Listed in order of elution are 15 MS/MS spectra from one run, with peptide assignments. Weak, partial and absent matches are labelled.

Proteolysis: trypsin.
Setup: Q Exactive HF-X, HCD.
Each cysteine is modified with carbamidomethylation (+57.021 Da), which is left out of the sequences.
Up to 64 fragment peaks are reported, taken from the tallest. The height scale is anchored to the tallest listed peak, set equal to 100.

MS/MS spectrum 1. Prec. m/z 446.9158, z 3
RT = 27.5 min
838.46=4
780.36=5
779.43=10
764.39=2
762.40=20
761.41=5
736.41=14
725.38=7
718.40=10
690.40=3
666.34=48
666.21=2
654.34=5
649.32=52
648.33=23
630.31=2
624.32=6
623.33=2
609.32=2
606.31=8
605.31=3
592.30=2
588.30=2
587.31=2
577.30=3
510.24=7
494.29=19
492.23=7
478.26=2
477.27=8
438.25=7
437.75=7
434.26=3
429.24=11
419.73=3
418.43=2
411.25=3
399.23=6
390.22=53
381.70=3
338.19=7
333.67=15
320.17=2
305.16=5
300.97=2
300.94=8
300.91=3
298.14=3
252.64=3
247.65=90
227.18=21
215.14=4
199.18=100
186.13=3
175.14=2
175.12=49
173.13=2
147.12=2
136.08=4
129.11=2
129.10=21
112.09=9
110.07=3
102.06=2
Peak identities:
y1	175.12
y3	411.25
y5	654.34
y6	725.38
y7	838.46
y7^2	419.73
y10^2	577.30
b2	186.13
imm. E	102.06
imm. H	110.07
imm. R-17	112.09
imm. R	129.11
ID: GKDTVLANEHVR, 55%

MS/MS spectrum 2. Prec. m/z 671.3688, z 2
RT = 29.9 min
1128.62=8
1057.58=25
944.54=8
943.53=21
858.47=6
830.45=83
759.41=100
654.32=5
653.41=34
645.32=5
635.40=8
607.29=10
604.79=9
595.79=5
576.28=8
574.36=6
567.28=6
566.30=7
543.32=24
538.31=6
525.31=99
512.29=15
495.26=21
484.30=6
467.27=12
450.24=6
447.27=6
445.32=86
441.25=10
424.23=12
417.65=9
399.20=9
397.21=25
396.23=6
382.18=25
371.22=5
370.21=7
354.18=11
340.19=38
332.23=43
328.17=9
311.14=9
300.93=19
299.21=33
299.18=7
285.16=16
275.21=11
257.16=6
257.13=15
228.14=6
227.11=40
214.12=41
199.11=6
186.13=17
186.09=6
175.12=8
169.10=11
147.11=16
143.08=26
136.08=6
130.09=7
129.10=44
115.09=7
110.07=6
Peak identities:
y1	147.11
y5	447.27
y8	759.41
y9	830.45
y10	943.53
y11	1057.58
y12	1128.62
b2	143.08
b3	214.12
b4	285.16
b5	399.20
b6	512.29
y1-18	129.10
y1-17	130.09
b5-17	382.18
b6-17	495.26
b7-17	566.30
a2	115.09
a3	186.13
a4	257.16
internal AAN	257.13
internal ANI	299.18
internal AAAN	328.17
internal AANI	370.21
internal NIAP	396.23
ID: AAAANIAPNTTGAAK, 75%

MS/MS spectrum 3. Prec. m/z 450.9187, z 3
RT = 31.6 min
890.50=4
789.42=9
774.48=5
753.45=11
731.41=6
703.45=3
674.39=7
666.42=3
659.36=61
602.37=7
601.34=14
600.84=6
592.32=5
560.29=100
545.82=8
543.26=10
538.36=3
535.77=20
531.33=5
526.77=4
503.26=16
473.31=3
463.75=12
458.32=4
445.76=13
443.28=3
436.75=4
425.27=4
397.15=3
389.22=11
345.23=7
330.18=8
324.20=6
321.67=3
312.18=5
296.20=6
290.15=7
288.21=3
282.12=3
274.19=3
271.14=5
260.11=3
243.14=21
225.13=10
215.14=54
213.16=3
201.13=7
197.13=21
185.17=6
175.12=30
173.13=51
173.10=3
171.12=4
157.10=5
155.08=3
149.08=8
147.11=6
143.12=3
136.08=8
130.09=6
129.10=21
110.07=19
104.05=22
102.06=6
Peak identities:
y1	175.12
y2	312.18
y3	425.27
y4	538.36
y5	666.42
y6	753.45
y7	890.50
y7^2	445.76
y9^2	545.82
b2	260.11
y7-18^2	436.75
y10-18^2	600.84
y10-17^2	601.34
imm. M	104.05
imm. H	110.07
ID: MQSIHSQLIHR selected as M+1, 98%
PTMs: none
Formula: C57H96N20O16S
Order not fixed by the main ion series: M1-Q2, S3-I4

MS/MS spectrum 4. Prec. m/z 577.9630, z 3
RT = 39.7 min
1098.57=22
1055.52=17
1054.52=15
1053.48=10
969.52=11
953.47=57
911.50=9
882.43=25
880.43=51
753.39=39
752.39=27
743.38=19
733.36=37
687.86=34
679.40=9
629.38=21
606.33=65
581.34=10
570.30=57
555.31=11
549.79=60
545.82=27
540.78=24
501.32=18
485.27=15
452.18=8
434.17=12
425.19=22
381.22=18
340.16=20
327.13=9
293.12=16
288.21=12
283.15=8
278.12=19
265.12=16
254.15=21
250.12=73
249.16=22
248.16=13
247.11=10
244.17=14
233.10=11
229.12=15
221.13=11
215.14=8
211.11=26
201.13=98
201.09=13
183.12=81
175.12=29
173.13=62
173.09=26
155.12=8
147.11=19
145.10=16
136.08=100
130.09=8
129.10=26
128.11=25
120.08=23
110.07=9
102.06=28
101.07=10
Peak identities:
y1	175.12
y2	288.21
y4	501.32
y5	629.38
y8	969.52
y8^2	485.27
y9	1098.57
y9^2	549.79
y10^2	606.33
y11^2	687.86
y12^2	752.39
b2	229.12
y9-18^2	540.78
y12-18^2	743.38
b2-18	211.11
b3-18	340.16
a1	102.06
a2	201.13
imm. Q	101.07
imm. Y	136.08
ID: EVEYIED[Dehydrated]DKQNVIR, 45%; else EVEYIEDD[Dehydrated]KQNVIR, 45%
The doubt is over which residue is modified.

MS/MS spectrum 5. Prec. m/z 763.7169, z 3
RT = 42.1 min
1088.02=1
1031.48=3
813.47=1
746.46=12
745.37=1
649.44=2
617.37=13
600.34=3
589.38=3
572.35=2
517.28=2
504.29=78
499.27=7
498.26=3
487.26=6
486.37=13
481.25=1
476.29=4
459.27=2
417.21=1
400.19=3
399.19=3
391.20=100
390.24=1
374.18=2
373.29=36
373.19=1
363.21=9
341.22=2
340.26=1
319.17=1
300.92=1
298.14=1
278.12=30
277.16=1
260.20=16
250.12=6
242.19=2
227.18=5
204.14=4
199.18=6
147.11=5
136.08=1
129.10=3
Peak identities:
y1	147.11
y2	260.20
y17^2	1031.48
y18^2	1088.02
b2	227.18
b3	341.22
y1-18	129.10
y2-18	242.19
a2	199.18
ID: ILNEECQHLDEGNPIEHIK selected as M+1, 80%

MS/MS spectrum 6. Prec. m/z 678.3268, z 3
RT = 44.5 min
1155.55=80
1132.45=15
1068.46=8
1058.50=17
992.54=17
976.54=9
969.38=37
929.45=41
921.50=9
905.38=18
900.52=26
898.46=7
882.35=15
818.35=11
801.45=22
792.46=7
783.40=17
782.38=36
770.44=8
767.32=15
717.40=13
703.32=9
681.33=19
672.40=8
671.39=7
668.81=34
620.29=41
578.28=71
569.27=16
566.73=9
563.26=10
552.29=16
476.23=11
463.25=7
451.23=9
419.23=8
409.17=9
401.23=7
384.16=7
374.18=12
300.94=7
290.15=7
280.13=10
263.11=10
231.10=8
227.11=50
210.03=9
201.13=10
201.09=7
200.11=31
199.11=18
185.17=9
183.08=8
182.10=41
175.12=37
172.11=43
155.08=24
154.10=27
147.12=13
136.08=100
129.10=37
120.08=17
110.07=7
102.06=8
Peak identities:
y1	175.12
y2	290.15
y3	476.23
y4	563.26
y5	620.29
y6	767.32
y6^2	384.16
y7	882.35
y8	969.38
y9	1132.45
y9^2	566.73
b2	201.13
b6	672.40
b7	801.45
b7^2	401.23
b8	900.52
y7-64	818.35
imm. E	102.06
imm. Y	136.08
ID: LSKLETEVYSDM[Oxidation]GSWDR selected as M+1, 99%
PTMs: oxidation on M12
Formula: C87H134N22O32S
Order not fixed by the main ion series: L1-S2, K3-T6

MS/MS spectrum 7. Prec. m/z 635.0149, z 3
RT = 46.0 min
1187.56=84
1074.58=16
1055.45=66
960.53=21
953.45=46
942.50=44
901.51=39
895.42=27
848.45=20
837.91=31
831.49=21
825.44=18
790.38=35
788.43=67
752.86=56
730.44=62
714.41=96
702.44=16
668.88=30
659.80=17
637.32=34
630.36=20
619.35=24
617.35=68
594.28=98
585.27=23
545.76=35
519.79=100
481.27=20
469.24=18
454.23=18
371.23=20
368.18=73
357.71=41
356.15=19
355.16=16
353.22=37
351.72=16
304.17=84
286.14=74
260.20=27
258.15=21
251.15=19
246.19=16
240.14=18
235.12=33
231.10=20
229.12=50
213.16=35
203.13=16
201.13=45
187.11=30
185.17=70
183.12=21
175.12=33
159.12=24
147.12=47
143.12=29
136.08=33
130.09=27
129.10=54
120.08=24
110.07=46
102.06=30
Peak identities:
y1	147.12
y2	246.19
y6	714.41
y6^2	357.71
y9	942.50
b5	617.35
b6	730.44
b7	831.49
b8	960.53
b10	1074.58
y1-18	129.10
y1-17	130.09
a6	702.44
internal PEE	356.15
internal PEEI	469.24
imm. E	102.06
imm. F	120.08
ID: VFRDVITEGGNPEEIVK selected as M+1, 99%
PTMs: none
Formula: C84H136N22O28
Order not fixed by the main ion series: V1-V5, P12-I15

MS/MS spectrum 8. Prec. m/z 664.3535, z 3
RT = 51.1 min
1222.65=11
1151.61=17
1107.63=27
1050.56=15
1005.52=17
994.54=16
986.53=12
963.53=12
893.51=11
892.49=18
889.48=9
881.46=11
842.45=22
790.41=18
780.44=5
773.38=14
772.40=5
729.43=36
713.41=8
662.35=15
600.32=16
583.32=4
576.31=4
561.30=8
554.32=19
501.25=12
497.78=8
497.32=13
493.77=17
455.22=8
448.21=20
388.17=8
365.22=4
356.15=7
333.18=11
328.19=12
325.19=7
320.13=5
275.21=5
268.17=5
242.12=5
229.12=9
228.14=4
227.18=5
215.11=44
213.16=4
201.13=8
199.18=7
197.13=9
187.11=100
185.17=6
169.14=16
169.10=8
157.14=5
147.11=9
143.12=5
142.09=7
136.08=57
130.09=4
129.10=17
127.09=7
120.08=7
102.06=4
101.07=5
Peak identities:
y1	147.11
y3	333.18
y4	448.21
y5	561.30
y6	662.35
y7	790.41
y8	889.48
y9	986.53
y9^2	493.77
b3	388.17
b4	501.25
b5	600.32
b6	713.41
b7	842.45
b8	1005.52
y1-18	129.10
y1-17	130.09
y7-18	772.40
y7-17	773.38
internal PVQ	325.19
imm. Q	101.07
imm. E	102.06
imm. Y	136.08
ID: SYHLVIEYPVQTIN[Deamidated]GEK, 99%
PTMs: deamidation on N14
Formula: C91H139N21O29
Error: +17.0 ppm
Order not fixed by the main ion series: S1-H3, G15-E16

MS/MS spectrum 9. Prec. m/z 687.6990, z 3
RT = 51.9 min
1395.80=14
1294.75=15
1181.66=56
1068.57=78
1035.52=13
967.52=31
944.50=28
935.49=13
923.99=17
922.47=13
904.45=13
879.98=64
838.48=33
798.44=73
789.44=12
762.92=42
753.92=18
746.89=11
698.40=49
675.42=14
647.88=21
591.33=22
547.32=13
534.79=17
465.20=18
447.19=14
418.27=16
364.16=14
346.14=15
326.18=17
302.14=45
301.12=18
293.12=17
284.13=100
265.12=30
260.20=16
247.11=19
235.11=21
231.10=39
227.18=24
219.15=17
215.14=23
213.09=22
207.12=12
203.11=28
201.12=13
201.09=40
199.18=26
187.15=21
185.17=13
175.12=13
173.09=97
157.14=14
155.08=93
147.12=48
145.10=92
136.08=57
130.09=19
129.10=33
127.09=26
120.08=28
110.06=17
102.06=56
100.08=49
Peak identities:
y1	147.12
y2	260.20
y4	418.27
y5	547.32
y6	675.42
y7	838.48
y8	967.52
y9	1068.57
y9^2	534.79
y10	1181.66
y10^2	591.33
y11	1294.75
y11^2	647.88
y12	1395.80
y12^2	698.40
y13^2	762.92
y14^2	798.44
y15^2	879.98
y16^2	944.50
b2	173.09
b3	302.14
b4	465.20
y1-18	129.10
y1-17	130.09
y4-17^2	201.12
y13-18^2	753.92
y14-18^2	789.44
y16-18^2	935.49
b2-18	155.08
b3-18	284.13
b4-18	447.19
a2	145.10
internal TL-28	187.15
internal LL-28	199.18
internal AE	201.09
internal TE-28	203.11
internal YA-28	207.12
internal TE-18	213.09
internal TL	215.14
internal LL	227.18
internal TE	231.10
internal YA	235.11
internal EY-28	265.12
internal EY	293.12
internal EYA-18	346.14
internal EYA	364.16
imm. E	102.06
imm. Y	136.08
ID: ATEYAETLLTEYKESAIK selected as M+1, 99%
PTMs: none
Formula: C92H146N20O33
Order not fixed by the main ion series: A1-T2, S15-A16

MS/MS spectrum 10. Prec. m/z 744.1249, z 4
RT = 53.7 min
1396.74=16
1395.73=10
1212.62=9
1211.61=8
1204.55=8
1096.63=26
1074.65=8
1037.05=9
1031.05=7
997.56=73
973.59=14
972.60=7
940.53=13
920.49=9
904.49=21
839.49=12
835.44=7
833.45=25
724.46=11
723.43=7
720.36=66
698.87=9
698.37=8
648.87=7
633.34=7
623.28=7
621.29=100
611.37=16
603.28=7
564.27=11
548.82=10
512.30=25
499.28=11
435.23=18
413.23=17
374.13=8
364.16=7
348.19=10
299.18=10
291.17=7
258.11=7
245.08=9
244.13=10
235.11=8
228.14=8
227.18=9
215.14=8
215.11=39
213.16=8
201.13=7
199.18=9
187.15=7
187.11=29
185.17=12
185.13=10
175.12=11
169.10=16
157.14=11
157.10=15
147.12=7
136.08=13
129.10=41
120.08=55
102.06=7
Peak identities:
y1	175.12
y3	413.23
y4	512.30
y5	611.37
y6	724.46
y7	839.49
y8	940.53
y9	997.56
y9^2	499.28
y10	1096.63
y10^2	548.82
y12^2	648.87
y15^2	835.44
y17^2	920.49
b2	215.11
b11	1204.55
a2	187.11
internal DFT	364.16
internal DEE	374.13
imm. E	102.06
imm. F	120.08
ID: VDFTSQNHGFAVDEESLVGTDLVVTHR selected as M+1, 55%; else VDFTSQN[Deamidated]HGFAVDEESLVGTDLVVTHR, 25%; else VDFTSQ[Deamidated]NHGFAVDEESLVGTDLVVTHR, 5%
The extra dalton could be deamidation or an isotope peak.

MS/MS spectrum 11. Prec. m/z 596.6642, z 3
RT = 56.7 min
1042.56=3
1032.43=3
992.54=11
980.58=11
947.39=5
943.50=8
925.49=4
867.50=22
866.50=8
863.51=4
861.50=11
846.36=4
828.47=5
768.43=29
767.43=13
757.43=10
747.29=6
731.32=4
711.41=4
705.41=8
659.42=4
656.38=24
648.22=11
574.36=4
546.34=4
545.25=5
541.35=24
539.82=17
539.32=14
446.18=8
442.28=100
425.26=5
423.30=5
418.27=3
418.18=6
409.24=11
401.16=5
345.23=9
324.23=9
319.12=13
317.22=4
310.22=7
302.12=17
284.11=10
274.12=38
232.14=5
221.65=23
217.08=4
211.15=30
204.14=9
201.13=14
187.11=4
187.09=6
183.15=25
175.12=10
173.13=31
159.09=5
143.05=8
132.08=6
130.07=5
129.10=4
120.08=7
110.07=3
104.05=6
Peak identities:
y2	204.14
y3	317.22
y4	418.27
y5	546.34
y6	659.42
y8	863.51
b2	201.13
y1-18	129.10
y2-17	187.11
a2	173.13
imm. M	104.05
imm. H	110.07
imm. F	120.08
ID: LSDLHLNMGFIQTIGK selected as M+1, 80%

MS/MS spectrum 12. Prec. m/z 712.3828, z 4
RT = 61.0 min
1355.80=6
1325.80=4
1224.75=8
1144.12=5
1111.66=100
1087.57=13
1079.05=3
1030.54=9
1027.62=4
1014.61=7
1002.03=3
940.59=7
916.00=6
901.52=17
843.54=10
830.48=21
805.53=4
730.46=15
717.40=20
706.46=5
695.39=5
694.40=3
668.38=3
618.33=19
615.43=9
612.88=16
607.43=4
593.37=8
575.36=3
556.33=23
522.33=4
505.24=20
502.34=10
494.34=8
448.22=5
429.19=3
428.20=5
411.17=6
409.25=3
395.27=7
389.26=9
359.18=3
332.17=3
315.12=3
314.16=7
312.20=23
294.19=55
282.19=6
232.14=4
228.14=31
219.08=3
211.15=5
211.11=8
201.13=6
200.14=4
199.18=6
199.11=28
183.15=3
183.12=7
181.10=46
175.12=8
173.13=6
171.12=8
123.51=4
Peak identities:
y1	175.12
y3	389.26
y4	502.34
y5	615.43
y6	730.46
y7	843.54
y9^2	522.33
y12	1355.80
y17^2	916.00
y19^2	1002.03
y20^2	1030.54
y21^2	1087.57
y22^2	1144.12
b2	228.14
b3	359.18
y21-17^2	1079.05
b2-17	211.11
b4-18	428.20
b4-17	429.19
a2	200.14
internal MSI-18	314.16
internal MSI	332.17
ID: LNMSIINGGDGSGHHPSQSLLDLLTIR selected as M+1, 99%
PTMs: none
Formula: C121H201N37O40S
Order not fixed by the main ion series: L1-N2, S4-I5, G9-D10, G11-H15, P16-Q18, S19-L20, T25-I26

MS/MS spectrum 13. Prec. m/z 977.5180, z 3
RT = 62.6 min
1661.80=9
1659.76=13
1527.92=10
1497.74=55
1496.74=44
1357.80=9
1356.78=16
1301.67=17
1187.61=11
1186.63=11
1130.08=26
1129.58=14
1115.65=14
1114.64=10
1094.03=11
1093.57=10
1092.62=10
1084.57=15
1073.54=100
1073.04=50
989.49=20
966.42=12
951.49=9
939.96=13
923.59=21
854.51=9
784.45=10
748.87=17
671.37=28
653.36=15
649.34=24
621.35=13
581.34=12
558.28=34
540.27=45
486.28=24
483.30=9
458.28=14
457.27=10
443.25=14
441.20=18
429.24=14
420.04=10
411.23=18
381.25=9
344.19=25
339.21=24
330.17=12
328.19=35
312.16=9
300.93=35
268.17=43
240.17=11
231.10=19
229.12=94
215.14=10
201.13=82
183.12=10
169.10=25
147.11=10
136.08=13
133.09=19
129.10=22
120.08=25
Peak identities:
y1	147.11
y8	1084.57
y12	1496.74
y12^2	748.87
y19^2	1129.58
b2	229.12
b3	328.19
b4	429.24
b5	558.28
b6	671.37
b7	784.45
b19^2	1073.04
y1-18	129.10
b4-18	411.23
b5-18	540.27
b6-18	653.36
a2	201.13
internal PA	169.10
internal TE	231.10
internal PAV	268.17
internal VTE-18	312.16
internal VTE	330.17
internal PAVA	339.21
internal TEI	344.19
internal LPAV	381.25
internal IVTE	443.25
internal TEIL	457.27
internal PAVAF	486.28
internal PAVAFY	649.34
imm. F	120.08
imm. Y	136.08
b19^2 13C	1073.54
y19^2 13C	1130.08
y12 13C	1497.74
ID: DIVTEILPAVAFYPAEDYHQAFYKK selected as M+2, 90%
PTMs: none
Formula: C140H202N30O39
Order not fixed by the main ion series: D1-I2, P8-Y13, P14-D17, Y18-H19, Q20-K24

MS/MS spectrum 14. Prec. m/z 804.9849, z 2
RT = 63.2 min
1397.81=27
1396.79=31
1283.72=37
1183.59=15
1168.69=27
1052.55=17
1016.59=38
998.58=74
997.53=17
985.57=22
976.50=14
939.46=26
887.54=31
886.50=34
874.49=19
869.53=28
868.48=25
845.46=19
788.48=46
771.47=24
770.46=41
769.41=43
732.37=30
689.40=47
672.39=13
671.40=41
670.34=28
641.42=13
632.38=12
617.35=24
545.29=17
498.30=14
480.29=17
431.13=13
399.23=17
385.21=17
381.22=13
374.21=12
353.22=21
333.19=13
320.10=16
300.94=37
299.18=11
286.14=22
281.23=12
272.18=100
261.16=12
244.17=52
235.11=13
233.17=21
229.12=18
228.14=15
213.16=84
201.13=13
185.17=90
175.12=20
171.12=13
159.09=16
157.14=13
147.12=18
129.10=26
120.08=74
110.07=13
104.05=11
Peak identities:
y1	175.12
y3	333.19
y6	632.38
y7	689.40
y8	788.48
y9	887.54
y10	998.58
y12	1168.69
y13	1283.72
y14	1396.79
b2	213.16
b5	498.30
y7-18	671.40
y8-18	770.46
y9-18	869.53
b5-18	480.29
a2	185.17
internal LDG	286.14
internal GIE[Dehydrated]V	381.22
internal VLDG	385.21
internal LDGI	399.23
ID: LVLDGIE[Dehydrated]VVGSLVGTR, 80%

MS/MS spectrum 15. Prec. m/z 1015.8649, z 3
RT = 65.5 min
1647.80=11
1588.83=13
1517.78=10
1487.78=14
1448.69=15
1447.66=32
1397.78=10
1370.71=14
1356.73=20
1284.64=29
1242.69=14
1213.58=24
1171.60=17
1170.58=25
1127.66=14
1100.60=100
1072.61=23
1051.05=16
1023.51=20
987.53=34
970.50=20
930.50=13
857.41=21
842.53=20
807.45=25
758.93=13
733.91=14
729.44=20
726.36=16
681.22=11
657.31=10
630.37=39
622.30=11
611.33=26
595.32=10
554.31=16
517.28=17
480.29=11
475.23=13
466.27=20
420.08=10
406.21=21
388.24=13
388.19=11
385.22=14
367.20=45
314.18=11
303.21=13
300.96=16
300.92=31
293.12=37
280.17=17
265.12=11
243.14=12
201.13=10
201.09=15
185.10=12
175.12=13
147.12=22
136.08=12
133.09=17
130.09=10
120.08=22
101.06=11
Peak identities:
y1	147.12
y3	303.21
y4	466.27
y5	595.32
y6	726.36
y7	857.41
y10	1213.58
y14	1647.80
b9	930.50
b10	987.53
b11	1100.60
b14	1397.78
y1-17	130.09
b10-17	970.50
b15-18^2	733.91
a11	1072.61
internal PSIS	385.22
imm. Y	136.08
ID: RISVQGTGMGIPSISIYANELMMEYGVK selected as M+1, 90%
PTMs: none
Formula: C133H218N34O41S3
Order not fixed by the main ion series: R1-M9, P12-I14, S15-A18, N19-L21, G26-V27